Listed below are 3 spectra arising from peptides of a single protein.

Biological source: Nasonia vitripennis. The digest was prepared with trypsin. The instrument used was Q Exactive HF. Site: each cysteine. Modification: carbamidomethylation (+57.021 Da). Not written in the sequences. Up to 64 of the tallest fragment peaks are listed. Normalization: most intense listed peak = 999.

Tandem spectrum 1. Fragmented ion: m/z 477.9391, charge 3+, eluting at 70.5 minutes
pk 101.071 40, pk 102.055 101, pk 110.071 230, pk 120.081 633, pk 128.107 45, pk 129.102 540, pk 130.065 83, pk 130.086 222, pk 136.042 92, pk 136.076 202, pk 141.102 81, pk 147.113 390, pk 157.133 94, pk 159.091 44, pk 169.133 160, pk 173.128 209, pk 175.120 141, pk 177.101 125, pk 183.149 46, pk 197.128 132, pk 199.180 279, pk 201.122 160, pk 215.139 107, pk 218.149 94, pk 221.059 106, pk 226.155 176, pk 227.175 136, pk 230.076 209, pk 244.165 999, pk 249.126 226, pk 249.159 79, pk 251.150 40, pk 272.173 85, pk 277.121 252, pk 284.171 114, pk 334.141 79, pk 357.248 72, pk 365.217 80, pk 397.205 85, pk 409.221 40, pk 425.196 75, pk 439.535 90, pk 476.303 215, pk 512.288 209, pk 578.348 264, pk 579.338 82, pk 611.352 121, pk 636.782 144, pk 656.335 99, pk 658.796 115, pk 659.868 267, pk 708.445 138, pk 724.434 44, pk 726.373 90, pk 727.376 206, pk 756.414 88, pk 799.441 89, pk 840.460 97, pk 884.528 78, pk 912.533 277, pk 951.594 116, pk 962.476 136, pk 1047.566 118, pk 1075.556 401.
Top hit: LM(+31.99)GFPDRLLLPK (prob. 90%)
Annotation: immonium F = 120.081, y_1-H2O = 129.102, y_1-NH3 = 130.086, y_1 = 147.113, internal LL-CO = 199.180, internal M(+31.99)G = 221.059, y_2-H2O = 226.155, internal LL = 227.175, y_2 = 244.165, a_2 = 249.126, b_2 = 277.121, b_3 = 334.141, y_3 = 357.248, b_7++ = 425.196, y_8++ = 476.303, y_10++ = 578.348, y_11++ = 659.868, y_8 = 951.594, b_8 = 962.476, a_9 = 1047.566, b_9 = 1075.556

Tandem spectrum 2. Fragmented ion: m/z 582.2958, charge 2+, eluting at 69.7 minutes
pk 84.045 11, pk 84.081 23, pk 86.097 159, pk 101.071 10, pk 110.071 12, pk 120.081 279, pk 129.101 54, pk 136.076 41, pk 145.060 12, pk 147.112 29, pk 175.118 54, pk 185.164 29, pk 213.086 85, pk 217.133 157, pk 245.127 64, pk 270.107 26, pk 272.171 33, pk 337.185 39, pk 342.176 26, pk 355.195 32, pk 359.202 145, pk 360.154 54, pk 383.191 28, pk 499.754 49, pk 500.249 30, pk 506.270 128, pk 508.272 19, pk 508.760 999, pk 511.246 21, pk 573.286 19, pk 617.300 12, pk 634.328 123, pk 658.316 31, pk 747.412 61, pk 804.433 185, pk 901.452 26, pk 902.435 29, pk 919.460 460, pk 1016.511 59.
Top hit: FPN(+0.98)GLQFPSR (prob. 99%)
Annotation: immonium Q-NH3 = 84.045, immonium L/I = 86.097, immonium Q = 101.071, immonium F = 120.081, y_1 = 175.118, internal PN(+0.98) = 213.086, a_2 = 217.133, b_2 = 245.127, internal PN(+0.98)G = 270.107, y_3-NH3 = 342.176, y_3 = 359.202, b_3 = 360.154, internal PN(+0.98)GL = 383.191, y_9-H2O++ = 499.754, y_9-NH3++ = 500.249, y_4 = 506.270, y_9++ = 508.760, internal PN(+0.98)GLQ = 511.246, precursor-H2O++ = 573.286, y_5-NH3 = 617.300, y_5 = 634.328, b_6 = 658.316, y_6 = 747.412, y_7 = 804.433, y_8-H2O = 901.452, b_8 = 902.435, y_8 = 919.460, y_9 = 1016.511

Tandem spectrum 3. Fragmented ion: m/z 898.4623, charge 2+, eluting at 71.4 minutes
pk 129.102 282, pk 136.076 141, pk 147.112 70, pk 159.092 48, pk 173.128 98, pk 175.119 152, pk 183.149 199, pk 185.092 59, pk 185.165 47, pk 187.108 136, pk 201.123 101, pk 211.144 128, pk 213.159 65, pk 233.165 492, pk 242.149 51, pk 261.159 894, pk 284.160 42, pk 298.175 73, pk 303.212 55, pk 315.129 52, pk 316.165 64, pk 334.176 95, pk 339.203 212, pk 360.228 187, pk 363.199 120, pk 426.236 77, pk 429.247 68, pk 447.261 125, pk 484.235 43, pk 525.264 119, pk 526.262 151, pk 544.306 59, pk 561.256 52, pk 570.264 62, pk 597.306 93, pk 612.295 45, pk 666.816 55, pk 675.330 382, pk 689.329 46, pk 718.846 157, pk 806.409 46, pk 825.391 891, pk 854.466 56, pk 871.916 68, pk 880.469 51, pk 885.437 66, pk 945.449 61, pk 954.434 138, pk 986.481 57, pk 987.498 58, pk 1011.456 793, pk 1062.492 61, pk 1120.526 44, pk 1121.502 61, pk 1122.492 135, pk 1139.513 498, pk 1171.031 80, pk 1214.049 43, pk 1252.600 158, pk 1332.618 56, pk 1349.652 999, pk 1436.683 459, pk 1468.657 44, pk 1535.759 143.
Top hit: IFVSPIQGEPMAYTSR (prob. 99%)
Annotation: immonium Y = 136.076, y_1 = 175.119, internal PI-CO = 183.149, internal SP = 185.092, internal VS = 187.108, internal PI = 211.144, a_2 = 233.165, internal IQ = 242.149, b_2 = 261.159, internal VSP = 284.160, internal SPI = 298.175, internal QGE = 315.129, internal FVS-H2O = 316.165, internal FVS = 334.176, internal PIQ = 339.203, b_3 = 360.228, y_3 = 363.199, internal SPIQ = 426.236, b_4-H2O = 429.247, b_4 = 447.261, internal PIQGE = 525.264, y_4 = 526.262, y_10-H2O++ = 561.256, y_10++ = 570.264, y_12-NH3++ = 666.816, y_12++ = 675.330, y_13++ = 718.846, y_7 = 825.391, y_8 = 954.434, y_9 = 1011.456, y_10-H2O = 1121.502, y_10-NH3 = 1122.492, y_10 = 1139.513, y_11 = 1252.600, y_12-NH3 = 1332.618, y_12 = 1349.652, y_13 = 1436.683, y_14 = 1535.759

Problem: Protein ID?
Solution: Uncharacterized protein (100118565, A0A7M6UW47).

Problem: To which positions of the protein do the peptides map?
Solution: FPNGLQFPSR (301-310), LMGFPDRLLLPK (596-607), IFVSPIQGEPMAYTSR (619-634).

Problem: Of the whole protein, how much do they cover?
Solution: The covered part amounts to 38 of 683 residues (6%).